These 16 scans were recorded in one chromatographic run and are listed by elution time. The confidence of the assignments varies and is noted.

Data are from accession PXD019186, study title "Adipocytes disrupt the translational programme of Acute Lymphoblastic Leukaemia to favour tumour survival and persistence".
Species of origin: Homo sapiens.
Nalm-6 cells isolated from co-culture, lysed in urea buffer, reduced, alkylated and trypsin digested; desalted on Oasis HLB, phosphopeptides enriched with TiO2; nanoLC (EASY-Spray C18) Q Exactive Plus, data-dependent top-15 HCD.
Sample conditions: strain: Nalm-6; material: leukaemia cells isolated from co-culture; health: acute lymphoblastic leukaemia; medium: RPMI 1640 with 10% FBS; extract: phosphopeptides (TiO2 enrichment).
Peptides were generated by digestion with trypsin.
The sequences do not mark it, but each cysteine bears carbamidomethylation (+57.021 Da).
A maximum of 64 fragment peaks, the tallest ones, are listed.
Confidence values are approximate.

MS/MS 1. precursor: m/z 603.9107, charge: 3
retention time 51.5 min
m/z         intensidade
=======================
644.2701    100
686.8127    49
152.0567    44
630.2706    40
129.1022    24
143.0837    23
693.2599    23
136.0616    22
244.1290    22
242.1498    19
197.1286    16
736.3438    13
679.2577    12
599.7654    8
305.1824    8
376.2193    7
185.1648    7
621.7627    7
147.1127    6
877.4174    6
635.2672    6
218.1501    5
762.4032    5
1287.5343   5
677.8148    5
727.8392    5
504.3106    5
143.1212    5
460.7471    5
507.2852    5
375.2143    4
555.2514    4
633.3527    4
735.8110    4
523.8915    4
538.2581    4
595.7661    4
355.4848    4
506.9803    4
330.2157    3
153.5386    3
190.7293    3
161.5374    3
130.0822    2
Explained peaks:
129.10 → y1-H2O+
143.08 → b2+
147.11 → y1+
218.15 → y2+
242.15 → b3+
305.18 → y3+
376.22 → y4+
504.31 → y5+
538.26 → y10-H3PO4++
595.77 → y11-H3PO4++
633.35 → y6+
679.26 → y12-H3PO4++
735.81 → y13-H3PO4++
762.40 → y7+
877.42 → y8+
Best candidate: AAVLS(+79.97)DS(+79.97)EDEEKASAK [99%]
Elemental formula: C67H114N18O36P2
Calculated monoisotopic mass: 1808.7118 Da
Share of listed intensity explained: 25%
Cleavages seen: 10 of 15
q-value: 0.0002
From protein: Protein IWS1 homolog (IWS1, Q96ST2)
Residues: 394-409

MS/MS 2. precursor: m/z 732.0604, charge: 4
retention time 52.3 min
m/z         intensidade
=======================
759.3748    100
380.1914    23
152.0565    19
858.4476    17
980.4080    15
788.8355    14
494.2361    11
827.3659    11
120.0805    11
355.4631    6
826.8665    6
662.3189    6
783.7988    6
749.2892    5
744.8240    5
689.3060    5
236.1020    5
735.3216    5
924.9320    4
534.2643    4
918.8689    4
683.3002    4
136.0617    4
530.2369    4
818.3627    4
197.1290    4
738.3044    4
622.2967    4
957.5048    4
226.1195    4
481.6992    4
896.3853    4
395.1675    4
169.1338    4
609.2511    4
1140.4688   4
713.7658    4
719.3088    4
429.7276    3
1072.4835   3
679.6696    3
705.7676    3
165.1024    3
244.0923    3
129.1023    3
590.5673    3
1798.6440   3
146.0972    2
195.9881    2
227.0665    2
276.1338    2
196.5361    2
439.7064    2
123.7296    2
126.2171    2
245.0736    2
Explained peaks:
169.13 → int. VP-CO
197.13 → int. VP
226.12 → int. PQ
380.19 → y7++
429.73 → y8++
534.26 → y5+
662.32 → y6+
713.77 → b14-H3PO4++
749.29 → b15-H3PO4++
759.37 → y7+
858.45 → y8+
957.50 → y9+
Best candidate: S(+79.97)PS(+79.97)PGPNHTSNSSNASNATVVPQNSSAR [25%] / S(+79.97)PSPGPNHTS(+79.97)NSSNASNATVVPQNSSAR [10%] / S(+79.97)PSPGPNHTSNS(+79.97)SNASNATVVPQNSSAR [10%] / S(+79.97)PSPGPNHTSNSS(+79.97)NASNATVVPQNSSAR [10%]
Same sequence; the site is what is uncertain.

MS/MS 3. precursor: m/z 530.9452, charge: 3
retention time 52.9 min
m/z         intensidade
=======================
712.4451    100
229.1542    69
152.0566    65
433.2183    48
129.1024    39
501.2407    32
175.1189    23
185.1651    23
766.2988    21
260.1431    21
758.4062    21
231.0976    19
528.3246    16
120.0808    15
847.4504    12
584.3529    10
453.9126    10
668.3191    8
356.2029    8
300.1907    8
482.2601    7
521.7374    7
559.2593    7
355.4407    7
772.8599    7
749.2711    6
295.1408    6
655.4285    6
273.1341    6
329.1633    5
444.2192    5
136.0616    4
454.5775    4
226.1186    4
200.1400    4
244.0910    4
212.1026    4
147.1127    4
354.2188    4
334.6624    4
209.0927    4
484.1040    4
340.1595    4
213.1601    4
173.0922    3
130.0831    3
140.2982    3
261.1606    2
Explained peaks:
129.10 → y1-H2O+
147.11 → y1+
260.14 → b2+
329.16 → b3-H3PO4+
334.66 → b6-H3PO4++
340.16 → int. PQN
356.20 → int. GAAR
655.43 → y6+
668.32 → b6-H3PO4+
712.45 → y7+
749.27 → b6-NH3+
766.30 → b6+
Best candidate: KMS(+79.97)PQNIGAARPIK [90%]
Elemental formula: C65H116N21O21PS
Calculated monoisotopic mass: 1589.8113 Da
Share of listed intensity explained: 32%
Cleavages seen: 5 of 13
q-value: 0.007
From protein: AT-rich interactive domain-containing protein 5B (ARID5B, Q14865)
Residues: 1000-1013

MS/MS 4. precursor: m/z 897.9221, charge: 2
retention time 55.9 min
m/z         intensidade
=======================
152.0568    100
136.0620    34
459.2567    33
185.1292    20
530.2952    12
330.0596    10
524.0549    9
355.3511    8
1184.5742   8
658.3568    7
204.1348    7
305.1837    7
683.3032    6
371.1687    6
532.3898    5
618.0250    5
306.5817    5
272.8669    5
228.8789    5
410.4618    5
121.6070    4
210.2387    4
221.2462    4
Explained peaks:
185.13 → b2+
204.13 → y2+
305.18 → y3+
371.17 → int. QNQ
459.26 → y5+
530.30 → y6+
658.36 → y8+
1184.57 → y13-H3PO4+
Best candidate: LALSQNQQS(+79.97)SGAAGPTGK [40%] / LALSQNQQSS(+79.97)GAAGPTGK [40%] / LALS(+79.97)QNQQSSGAAGPTGK [10%]
Same sequence; the site is what is uncertain.
From protein: Luc7-like protein 3 (LUC7L3, O95232)
Residues: 107-124

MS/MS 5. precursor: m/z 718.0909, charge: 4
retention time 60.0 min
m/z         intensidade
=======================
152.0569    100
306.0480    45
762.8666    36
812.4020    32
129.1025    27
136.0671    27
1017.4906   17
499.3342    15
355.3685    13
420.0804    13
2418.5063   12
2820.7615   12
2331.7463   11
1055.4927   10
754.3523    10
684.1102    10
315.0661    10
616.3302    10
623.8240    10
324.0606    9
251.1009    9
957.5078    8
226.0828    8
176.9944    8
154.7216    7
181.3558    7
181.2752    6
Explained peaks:
129.10 → y1-H2O+
499.33 → y4+
616.33 → b6+
623.82 → y13-H3PO4++
754.35 → y14++
762.87 → y15-H3PO4++
812.40 → y16-H3PO4++
957.51 → y10-H3PO4+
1017.49 → b11-H2O+
1055.49 → y10+
Best candidate: KVTGTEGSSSTLVDYTSTSSTGGS(+79.97)PVRK [55%] / KVTGTEGSSSTLVDYTSTSS(+79.97)TGGSPVRK [15%] / KVTGTEGSSSTLVDYTSTS(+79.97)STGGSPVRK [10%] / KVTGTEGSSSTLVDYTSTSST(+79.97)GGSPVRK [5%]
Same sequence; the site is what is uncertain.
From protein: E3 ubiquitin-protein ligase RBBP6 (RBBP6, Q7Z6E9)
Residues: 1254-1281

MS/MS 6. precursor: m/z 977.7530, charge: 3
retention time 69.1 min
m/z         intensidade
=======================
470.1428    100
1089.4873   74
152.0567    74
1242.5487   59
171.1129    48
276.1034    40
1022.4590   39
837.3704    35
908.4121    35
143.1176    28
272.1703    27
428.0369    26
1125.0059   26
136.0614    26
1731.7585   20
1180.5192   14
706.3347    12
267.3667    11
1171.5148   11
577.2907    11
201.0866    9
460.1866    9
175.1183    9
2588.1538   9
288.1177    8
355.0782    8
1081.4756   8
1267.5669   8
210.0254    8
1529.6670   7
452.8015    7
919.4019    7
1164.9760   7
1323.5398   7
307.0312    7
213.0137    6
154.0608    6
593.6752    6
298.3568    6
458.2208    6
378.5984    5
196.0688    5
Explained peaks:
143.12 → a2+
171.11 → b2+
175.12 → y1+
288.12 → int. AES
458.22 → b5+
577.29 → y5+
706.33 → y6+
837.37 → y7+
908.41 → y8+
1022.46 → y9+
1081.48 → y21-NH3++
1164.98 → y22-NH3++
1242.55 → y11+
1267.57 → y25-H3PO4++
1529.67 → y14+
1731.76 → y16+
Best candidate: VAESAQS(+79.97)PAAAHTTDTAGYNAMEESVSR [85%]
Elemental formula: C116H184N35O50PS
Calculated monoisotopic mass: 2930.2390 Da
Share of listed intensity explained: 39%
Cleavages seen: 11 of 27
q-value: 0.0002
From protein: Breast cancer type 1 susceptibility protein (BRCA1, P38398)
Residues: 1607-1634

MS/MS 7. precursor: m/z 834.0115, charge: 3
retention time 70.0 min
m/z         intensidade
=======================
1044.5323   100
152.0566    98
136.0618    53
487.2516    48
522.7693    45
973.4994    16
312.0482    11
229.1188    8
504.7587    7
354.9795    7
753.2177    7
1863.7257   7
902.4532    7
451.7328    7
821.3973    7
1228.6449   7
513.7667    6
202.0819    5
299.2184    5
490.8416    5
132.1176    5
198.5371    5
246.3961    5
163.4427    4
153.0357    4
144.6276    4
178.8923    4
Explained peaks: -
Best candidate: no peptide assigned

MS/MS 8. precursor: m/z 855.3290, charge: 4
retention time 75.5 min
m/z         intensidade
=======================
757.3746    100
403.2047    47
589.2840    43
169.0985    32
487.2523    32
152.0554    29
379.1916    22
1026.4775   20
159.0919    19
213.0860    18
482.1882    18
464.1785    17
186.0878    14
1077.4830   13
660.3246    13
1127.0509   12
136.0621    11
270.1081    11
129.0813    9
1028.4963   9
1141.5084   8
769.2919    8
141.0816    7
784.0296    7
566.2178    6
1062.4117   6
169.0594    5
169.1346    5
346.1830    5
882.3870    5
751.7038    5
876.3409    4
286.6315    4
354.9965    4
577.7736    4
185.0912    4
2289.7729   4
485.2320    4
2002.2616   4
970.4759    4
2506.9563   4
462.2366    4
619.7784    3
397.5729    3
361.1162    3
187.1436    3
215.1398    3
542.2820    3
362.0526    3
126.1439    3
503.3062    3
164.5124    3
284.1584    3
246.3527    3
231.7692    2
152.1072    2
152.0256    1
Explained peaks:
159.09 → imm. W
169.06 → b2-NH3+
169.10 → int. PA
185.09 → int. PD-CO
186.09 → b2+
213.09 → int. PD
270.11 → int. PDG
286.63 → y6-NH3++
346.18 → y4+
361.12 → int. NMD
379.19 → y8++
403.20 → y5+
482.19 → int. PDGPD
485.23 → y10++
589.28 → y6+
619.78 → y13++
660.32 → y7+
757.37 → y8+
1026.48 → y11+
1141.51 → y12+
Best candidate: GQPGPNHEEDADS(+79.97)YENMDNPDGPDPAWGGGGR [65%] / GQPGPNHEEDADSY(+79.97)ENMDNPDGPDPAWGGGGR [25%]
Same sequence; the site is what is uncertain.
From protein: B-lymphocyte antigen CD19 (CD19, P15391)
Residues: 518-549

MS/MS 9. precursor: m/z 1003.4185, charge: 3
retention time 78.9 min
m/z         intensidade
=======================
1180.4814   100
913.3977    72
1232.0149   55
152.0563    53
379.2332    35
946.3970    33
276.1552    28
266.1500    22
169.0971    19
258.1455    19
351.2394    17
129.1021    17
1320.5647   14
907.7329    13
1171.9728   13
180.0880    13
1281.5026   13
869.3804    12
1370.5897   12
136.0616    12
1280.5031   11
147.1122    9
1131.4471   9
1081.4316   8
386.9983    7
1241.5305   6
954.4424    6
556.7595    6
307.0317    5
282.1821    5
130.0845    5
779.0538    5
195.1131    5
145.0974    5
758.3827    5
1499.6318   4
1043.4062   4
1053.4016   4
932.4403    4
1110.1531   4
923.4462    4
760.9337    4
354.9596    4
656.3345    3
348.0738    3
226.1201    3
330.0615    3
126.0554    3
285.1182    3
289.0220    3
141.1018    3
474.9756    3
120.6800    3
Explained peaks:
129.10 → y1-H2O+
130.08 → y1-NH3+
145.10 → a2+
147.11 → y1+
258.15 → y2-H2O+
266.15 → int. APP
276.16 → y2+
282.18 → int. PAL
379.23 → int. PPAL
556.76 → y9++
869.38 → y7+
1081.43 → y18-H3PO4++
1180.48 → y20-H3PO4++
1241.53 → y10+
1370.59 → y11+
1499.63 → y12+
Best candidate: TAPPALPTGYDS(+79.97)EEEEESRPMSYDEK [85%] / TAPPALPT(+79.97)GYDSEEEEESRPMSYDEK [5%]
Same sequence; the site is what is uncertain.
Elemental formula: C124H187N30O53PS
Calculated monoisotopic mass: 3007.2318 Da
Share of listed intensity explained: 40%
Cleavages seen: 7 of 25
From protein: Bromodomain-containing protein 2 (BRD2, P25440)
Residues: 622-647

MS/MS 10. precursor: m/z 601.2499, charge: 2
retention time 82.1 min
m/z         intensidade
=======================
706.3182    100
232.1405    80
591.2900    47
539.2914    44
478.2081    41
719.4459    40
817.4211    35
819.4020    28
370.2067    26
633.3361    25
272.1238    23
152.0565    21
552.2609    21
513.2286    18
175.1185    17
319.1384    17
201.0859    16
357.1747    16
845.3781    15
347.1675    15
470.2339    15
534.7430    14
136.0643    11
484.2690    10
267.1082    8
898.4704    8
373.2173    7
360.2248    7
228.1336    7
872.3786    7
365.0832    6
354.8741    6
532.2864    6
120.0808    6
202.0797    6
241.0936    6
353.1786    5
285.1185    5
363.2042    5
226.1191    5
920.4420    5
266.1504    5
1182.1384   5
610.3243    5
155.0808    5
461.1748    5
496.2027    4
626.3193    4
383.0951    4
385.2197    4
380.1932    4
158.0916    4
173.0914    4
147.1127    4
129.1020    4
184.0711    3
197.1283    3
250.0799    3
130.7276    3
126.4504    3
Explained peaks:
158.09 → y1-NH3+
175.12 → y1+
184.07 → b2-H3PO4+
232.14 → y2+
285.12 → b3-H3PO4+
347.17 → y3+
365.08 → b3-H2O+
383.10 → b3+
478.21 → y4+
513.23 → b5-H3PO4+
552.26 → prec-H3PO4++
591.29 → y5+
626.32 → b6-H3PO4+
706.32 → y6+
819.40 → y7+
872.38 → b8-H3PO4+
920.44 → y8+
Best candidate: S(+79.97)NTLDIMDGR [95%]
Elemental formula: C44H77N14O21PS
Calculated monoisotopic mass: 1200.4846 Da
Share of listed intensity explained: 46%
Cleavages seen: 8 of 9
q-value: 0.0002
From protein: Protein furry homolog-like (FRYL, O94915)
Residues: 1957-1966

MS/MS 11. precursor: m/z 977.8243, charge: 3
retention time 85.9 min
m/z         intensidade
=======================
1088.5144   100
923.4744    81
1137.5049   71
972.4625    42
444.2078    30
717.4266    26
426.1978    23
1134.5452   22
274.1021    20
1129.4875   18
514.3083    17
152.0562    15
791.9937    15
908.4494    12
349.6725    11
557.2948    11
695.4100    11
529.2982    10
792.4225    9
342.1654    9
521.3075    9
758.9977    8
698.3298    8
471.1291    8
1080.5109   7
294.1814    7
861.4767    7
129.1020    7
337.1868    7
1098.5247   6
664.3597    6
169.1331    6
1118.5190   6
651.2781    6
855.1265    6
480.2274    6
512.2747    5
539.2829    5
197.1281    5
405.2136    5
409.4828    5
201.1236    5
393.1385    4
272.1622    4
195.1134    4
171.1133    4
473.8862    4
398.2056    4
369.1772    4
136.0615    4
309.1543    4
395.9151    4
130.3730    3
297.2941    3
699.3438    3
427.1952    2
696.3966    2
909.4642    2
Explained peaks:
272.16 → int. ALS
274.10 → int. SGE
294.18 → int. PPV
337.19 → int. PPAA
369.18 → b4+
514.31 → y5+
521.31 → int. PPVVQ
664.36 → b7+
792.42 → b8+
923.47 → y20-H3PO4++
972.46 → y20++
1134.55 → y23++
Best candidate: AAEPPVVQPVPPAALSGPSGEEGLS(+79.97)PGGKR [60%]

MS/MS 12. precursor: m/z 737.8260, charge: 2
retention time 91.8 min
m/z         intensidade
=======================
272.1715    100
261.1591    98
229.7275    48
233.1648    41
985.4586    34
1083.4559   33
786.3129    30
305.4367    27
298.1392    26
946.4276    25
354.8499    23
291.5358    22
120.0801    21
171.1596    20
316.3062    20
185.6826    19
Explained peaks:
120.08 → imm. F
233.16 → a2+
261.16 → b2+
272.17 → y2+
298.14 → int. PEA
786.31 → y6+
985.46 → y9-H3PO4+
1083.46 → y9+
Best candidate: FLMPEAYPSS(+79.97)PR [75%] / FLMPEAYPS(+79.97)SPR [10%]
Same sequence; the site is what is uncertain.
From protein: Signal-induced proliferation-associated 1-like protein 1 (SIPA1L1, O43166)
Residues: 153-164

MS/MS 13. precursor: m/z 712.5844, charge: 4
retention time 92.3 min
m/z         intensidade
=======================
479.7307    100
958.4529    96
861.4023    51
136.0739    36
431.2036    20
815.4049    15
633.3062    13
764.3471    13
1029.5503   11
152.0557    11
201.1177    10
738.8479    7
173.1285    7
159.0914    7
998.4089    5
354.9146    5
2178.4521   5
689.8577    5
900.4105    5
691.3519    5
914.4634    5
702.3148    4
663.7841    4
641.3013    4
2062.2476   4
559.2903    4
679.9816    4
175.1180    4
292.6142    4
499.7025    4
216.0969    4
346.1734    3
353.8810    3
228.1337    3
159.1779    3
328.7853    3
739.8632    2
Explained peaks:
136.07 → imm. Y
173.13 → a2+
175.12 → y1+
216.10 → int. NT
228.13 → int. IN
346.17 → b3-H2O+
431.20 → y7++
479.73 → y8++
633.31 → y5+
764.35 → y6+
861.40 → y7+
958.45 → y8+
Best candidate: LSYPPHSVS(+79.97)PTDINTSLPPMSSFHR [30%] / LSYPPHSVSPTDINTS(+79.97)LPPMSSFHR [10%] / LSYPPHSVSPTDINT(+79.97)SLPPMSSFHR [10%] / LSYPPHS(+79.97)VSPTDINTSLPPMSSFHR [5%]
Same sequence; the site is what is uncertain.

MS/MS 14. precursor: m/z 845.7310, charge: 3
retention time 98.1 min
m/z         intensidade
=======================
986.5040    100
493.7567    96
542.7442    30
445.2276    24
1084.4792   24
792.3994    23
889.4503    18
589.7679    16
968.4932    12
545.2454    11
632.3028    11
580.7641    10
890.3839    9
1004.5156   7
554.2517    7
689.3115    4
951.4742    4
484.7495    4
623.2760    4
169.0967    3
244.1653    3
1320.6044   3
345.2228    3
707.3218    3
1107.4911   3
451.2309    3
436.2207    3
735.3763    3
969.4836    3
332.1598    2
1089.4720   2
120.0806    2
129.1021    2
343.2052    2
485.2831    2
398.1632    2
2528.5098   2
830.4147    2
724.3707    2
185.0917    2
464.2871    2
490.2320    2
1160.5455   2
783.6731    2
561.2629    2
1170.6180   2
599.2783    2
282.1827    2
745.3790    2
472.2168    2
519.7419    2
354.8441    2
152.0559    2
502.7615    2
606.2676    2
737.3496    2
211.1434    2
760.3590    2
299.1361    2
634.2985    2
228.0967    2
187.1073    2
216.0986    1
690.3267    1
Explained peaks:
120.08 → imm. F
169.10 → b2-H2O+
187.11 → b2+
211.14 → int. LP
282.18 → int. ALP
332.16 → int. PFS
345.22 → y3+
445.23 → y9-H3PO4++
485.28 → y5-H3PO4+
490.23 → int. PFSSA
493.76 → y10-H3PO4++
542.74 → y10++
561.26 → int. PFSSAA
599.28 → y11++
606.27 → b7+
689.31 → b8-H2O+
707.32 → b8+
735.38 → y7-H3PO4+
792.40 → y8-H3PO4+
889.45 → y9-H3PO4+
890.38 → y8+
986.50 → y10-H3PO4+
1084.48 → y10+
1107.49 → b12-H2O+
1170.62 → y12-H3PO4+
1320.60 → b15-H2O+
Best candidate: VSSSSGTTPFSSAAALPPGSYAS(+79.97)LGR [75%] / VSSSSGTTPFSSAAALPPGS(+79.97)YASLGR [15%]
Same sequence; the site is what is uncertain.
From protein: CLIP-associating protein 1 (CLASP1, Q7Z460)
Residues: 614-639

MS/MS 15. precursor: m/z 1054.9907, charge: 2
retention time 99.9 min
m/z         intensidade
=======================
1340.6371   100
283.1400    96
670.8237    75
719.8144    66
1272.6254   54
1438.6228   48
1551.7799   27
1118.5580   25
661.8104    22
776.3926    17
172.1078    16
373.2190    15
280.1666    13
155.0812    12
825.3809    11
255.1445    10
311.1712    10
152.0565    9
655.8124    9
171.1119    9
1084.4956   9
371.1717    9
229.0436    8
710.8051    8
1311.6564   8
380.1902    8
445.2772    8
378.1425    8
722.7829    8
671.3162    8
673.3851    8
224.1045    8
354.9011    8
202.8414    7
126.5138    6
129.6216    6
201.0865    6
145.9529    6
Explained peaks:
171.11 → b2+
311.17 → b4-H2O+
378.14 → int. PLS(+79.97)
445.28 → y5+
671.32 → y14-H3PO4++
673.39 → y7+
776.39 → y16-H3PO4++
825.38 → y16++
1118.56 → y11+
1272.63 → y13+
1551.78 → y16-H3PO4+
Best candidate: VAASMPLS(+79.97)PGGQMEEVAGAVK [90%]
Elemental formula: C86H146N23O32PS2
Calculated monoisotopic mass: 2107.9683 Da
Share of listed intensity explained: 24%
Cleavages seen: 6 of 20
From protein: Histone-lysine N-methyltransferase 2B (KMT2B, Q9UMN6)
Residues: 814-834

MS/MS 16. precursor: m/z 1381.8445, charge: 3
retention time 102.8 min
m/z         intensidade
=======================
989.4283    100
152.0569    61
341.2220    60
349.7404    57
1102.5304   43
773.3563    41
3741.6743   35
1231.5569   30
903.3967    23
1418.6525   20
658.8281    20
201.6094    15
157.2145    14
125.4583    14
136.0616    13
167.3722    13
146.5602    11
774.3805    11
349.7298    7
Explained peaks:
341.22 → y3+
773.36 → y7+
989.43 → y9+
1102.53 → y10+
1231.56 → y11+
Best candidate: GEGTHS(+79.97)EEEGFAMDEEDS(+79.97)DGELNTWELSEGTNCPPK [20%] / GEGT(+79.97)HSEEEGFAMDEEDS(+79.97)DGELNTWELSEGTNCPPK [10%] / GEGTHS(+79.97)EEEGFAMDEEDSDGELNT(+79.97)WELSEGTNCPPK [10%] / GEGT(+79.97)HS(+79.97)EEEGFAMDEEDSDGELNTWELSEGTNCPPK [10%]
Same sequence; the site is what is uncertain.